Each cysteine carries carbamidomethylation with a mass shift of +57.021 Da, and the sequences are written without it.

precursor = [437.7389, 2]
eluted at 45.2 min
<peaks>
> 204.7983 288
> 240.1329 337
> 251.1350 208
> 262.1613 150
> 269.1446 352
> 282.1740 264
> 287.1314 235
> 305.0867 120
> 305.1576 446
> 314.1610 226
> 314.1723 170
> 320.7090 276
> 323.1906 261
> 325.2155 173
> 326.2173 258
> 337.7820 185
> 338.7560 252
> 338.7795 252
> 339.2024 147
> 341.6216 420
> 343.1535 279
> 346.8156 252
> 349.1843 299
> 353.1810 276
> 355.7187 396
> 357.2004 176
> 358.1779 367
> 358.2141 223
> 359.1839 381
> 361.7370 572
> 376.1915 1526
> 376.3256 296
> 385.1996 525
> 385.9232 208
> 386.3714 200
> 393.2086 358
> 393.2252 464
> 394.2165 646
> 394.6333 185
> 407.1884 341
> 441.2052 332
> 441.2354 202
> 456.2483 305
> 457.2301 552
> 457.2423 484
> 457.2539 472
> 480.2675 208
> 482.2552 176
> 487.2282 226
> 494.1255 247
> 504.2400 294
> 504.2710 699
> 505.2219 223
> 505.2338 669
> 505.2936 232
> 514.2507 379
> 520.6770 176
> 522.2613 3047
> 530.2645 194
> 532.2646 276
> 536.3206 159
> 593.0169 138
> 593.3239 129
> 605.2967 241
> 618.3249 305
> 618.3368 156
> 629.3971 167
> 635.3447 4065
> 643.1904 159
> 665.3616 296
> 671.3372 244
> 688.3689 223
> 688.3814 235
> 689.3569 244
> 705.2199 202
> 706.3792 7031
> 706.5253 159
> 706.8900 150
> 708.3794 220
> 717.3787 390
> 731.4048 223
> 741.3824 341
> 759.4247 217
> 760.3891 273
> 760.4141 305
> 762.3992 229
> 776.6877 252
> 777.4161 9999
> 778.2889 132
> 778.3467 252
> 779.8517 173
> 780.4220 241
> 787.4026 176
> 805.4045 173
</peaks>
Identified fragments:
- y4, 522.2613
- y5, 635.3447
- y6, 706.3792
- y7, 777.4161
- b3, 240.1329
- b5, 482.2552
- y2-NH3, 305.1576
- y3-NH3, 376.1915
- y4-NH3, 505.2338
- y6-H2O, 688.3689
- y6-NH3, 689.3569
- y7-NH3, 760.3891
Peptide call: PAALEAFR (99%)
Modified residues: none
Bonds covered: 5 of 7
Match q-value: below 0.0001
Specificity: one end was not made by the enzyme

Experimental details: Recorded for this sample: organism: Macaca fascicularis; material: sperm. The protease used was trypsin. The mass spectrometer was timsTOF Pro.